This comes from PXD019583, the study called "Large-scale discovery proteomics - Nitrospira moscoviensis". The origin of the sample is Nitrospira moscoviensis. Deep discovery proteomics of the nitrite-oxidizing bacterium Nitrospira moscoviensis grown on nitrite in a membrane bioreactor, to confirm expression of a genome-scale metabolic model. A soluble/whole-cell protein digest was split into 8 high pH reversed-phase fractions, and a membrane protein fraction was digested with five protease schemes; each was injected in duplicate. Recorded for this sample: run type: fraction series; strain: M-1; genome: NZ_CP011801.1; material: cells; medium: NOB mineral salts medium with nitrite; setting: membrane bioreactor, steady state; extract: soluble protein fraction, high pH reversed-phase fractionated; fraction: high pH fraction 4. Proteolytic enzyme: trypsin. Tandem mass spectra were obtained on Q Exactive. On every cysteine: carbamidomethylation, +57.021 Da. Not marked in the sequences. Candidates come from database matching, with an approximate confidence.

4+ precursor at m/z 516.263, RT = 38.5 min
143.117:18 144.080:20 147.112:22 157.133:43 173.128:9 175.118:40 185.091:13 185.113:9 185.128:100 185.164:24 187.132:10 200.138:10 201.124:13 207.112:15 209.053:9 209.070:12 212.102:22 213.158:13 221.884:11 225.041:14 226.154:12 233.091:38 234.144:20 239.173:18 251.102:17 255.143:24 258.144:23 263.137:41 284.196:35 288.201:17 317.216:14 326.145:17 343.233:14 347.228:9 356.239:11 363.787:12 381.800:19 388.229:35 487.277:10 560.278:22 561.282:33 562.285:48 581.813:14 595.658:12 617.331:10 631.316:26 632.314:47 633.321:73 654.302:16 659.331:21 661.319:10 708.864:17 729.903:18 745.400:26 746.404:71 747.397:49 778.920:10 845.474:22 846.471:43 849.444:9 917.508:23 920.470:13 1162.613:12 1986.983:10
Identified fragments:
  147.112 y1
  234.144 y2
  347.228 y3
  1162.613 y10
  581.813 y10^2
  617.331 y11^2
  729.903 y13^2
  846.471 y7-H2O
  251.102 a2
Candidate sequences:
1) YDPNNPKAPNSDRFVLSK: probable
Formula: C91H140N26O29 | Calculated mass: 2061.0280 Da | Explained intensity: 11% | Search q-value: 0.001 | Protein's organism: Nitrospira moscoviensis | Measured neutral mass: 2061.023 Da | Residues whose order the peaks leave open: Y1-N5, P6-K7, P9-V15